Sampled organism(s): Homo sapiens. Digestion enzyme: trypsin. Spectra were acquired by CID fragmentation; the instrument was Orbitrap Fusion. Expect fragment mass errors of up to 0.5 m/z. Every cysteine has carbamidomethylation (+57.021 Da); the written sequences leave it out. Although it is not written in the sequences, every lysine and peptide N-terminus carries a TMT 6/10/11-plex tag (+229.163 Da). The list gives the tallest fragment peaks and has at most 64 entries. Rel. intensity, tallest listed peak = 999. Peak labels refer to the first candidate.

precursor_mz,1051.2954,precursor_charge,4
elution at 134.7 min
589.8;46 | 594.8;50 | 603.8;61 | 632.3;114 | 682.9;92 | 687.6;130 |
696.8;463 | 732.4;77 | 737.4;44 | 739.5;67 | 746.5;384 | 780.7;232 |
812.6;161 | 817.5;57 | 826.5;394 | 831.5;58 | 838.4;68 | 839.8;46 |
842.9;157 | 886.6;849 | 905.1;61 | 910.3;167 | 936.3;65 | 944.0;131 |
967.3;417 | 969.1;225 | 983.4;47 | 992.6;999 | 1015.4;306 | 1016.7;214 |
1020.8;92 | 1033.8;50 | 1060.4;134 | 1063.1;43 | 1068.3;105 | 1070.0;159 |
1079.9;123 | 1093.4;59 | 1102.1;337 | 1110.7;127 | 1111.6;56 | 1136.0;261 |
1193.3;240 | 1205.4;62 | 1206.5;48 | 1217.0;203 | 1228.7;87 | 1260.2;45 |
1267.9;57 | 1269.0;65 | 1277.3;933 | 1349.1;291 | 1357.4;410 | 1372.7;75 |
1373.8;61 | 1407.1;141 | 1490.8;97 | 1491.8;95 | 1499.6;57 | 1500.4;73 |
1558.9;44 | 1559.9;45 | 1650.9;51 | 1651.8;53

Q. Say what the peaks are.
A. y6 = 831.5; y8 = 1015.4; y9 = 1372.7; y17++ = 1136.0; y24++ = 1499.6; b4 = 739.5; b5 = 838.4; b7 = 1068.3; b10++ = 696.8; b11 = 1490.8; b12 = 1650.9; b14++ = 910.3; b16++ = 1060.4; b17++ = 1110.7; b19++ = 1217.0; b20++ = 1260.2; y25-H2O++ = 1558.9; b15++ or b6 = 967.3; b23-NH3++ or b23-H2O++ = 1407.1; y9 13C = 1373.8; b11 13C = 1491.8; b12 13C = 1651.8

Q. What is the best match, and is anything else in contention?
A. AFQYVETHGEVCPANWTPDSPTIKPSPAASKE [very high]